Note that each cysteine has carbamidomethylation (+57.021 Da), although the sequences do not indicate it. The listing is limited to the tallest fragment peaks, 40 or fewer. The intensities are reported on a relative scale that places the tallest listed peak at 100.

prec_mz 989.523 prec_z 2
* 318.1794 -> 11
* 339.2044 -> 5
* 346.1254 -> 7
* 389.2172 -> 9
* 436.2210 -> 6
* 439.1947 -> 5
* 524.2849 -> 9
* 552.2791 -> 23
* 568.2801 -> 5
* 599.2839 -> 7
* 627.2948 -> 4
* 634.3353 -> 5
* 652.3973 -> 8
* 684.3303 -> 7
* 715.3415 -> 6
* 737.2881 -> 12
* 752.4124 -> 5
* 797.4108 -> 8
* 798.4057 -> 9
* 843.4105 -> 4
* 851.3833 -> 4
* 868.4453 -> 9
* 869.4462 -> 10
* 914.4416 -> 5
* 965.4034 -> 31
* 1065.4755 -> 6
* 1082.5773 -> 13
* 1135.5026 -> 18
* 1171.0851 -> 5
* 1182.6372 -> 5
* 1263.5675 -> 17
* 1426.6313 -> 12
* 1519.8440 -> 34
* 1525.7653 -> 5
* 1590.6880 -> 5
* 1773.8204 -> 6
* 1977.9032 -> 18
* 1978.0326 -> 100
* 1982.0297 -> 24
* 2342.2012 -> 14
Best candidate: TDELPQLVTLPHPNLHGP 0.90
PTMs: none
Formula: C89H140N24O27
Taxon: Homo sapiens
Neutral mass: 1977.031 Da
Stretches of unproven order: T1-E3, P5-L7, T9-L10, P11-H12, P13-P18
Annotated peaks:
b3 346.1254
y6 634.3353
b7 797.4108
y8 868.4453
y8+i 869.4462
y10 1082.5773
y14 1519.8440

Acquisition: The sample was prepared from Homo sapiens. Digestion of the proteins employed trypsin. Instrument = timsTOF Pro. Fragment peaks have been charge-reduced to 1+ wherever their charge could be determined.